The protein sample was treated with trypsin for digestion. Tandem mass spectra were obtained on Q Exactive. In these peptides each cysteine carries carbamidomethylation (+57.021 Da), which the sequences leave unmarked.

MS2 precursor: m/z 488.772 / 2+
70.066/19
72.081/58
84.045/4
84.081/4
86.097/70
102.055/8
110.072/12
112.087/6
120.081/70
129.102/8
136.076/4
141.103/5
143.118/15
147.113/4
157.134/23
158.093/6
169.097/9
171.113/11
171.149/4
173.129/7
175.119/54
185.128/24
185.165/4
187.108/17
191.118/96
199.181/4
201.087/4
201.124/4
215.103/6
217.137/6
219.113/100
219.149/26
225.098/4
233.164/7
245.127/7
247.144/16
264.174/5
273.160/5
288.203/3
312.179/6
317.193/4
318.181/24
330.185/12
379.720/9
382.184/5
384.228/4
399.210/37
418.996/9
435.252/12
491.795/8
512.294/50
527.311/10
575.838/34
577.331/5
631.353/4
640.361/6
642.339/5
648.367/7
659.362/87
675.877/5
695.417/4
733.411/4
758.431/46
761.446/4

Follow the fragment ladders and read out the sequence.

The precursor ion (m/z 488.772, charge 2+) has a neutral mass of 975.529 Da.

The y series goes from the C-terminus, and its starting value is water plus a proton (19.018):
y1 175.119: +156.101 = R
y2 312.179: +137.060 = H
y3 399.210: +87.031 = S
y4 512.294: +113.084 = L/I
y5 659.362: +147.068 = F
y6 758.431: +99.069 = V
Difference between MH+ and the last y ion: 218.11 = tentatively A + F, order unknown

b series, reading in from the N-terminus, initial value a proton (1.007):
b2 219.113: +218.106 = tentatively A + F, order unknown
b3 318.181: +99.068 = V

Putting the steps together: (218.106 Da)VFLSHR. This is not a full sequence. I and L are not distinguished.

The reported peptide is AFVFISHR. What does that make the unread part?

AF accounts for the 218.106 gap (calc. 218.106).
Its calculated mass is 975.529 Da, and the precursor gives 975.529.

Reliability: very strong
Fragment matches: 219.113: b2, 191.118: a2, 659.362: y5, 120.081: F immonium, 86.097: L/I immonium, 72.081: V immonium, 175.119: y1, 512.294: y4, 758.431: y6, 399.210: y3, 219.149: internal-FV-CO, 318.181: b3, 247.144: internal-FV, 110.072: H immonium, 330.185: y5^2, 379.720: y6^2, 173.129: internal-IS-CO, 312.179: y2, 112.087: R-NH3 immonium, 158.093: y1-NH3, 382.184: y3-NH3, 642.339: y5-NH3, 201.124: internal-IS, 225.098: internal-SH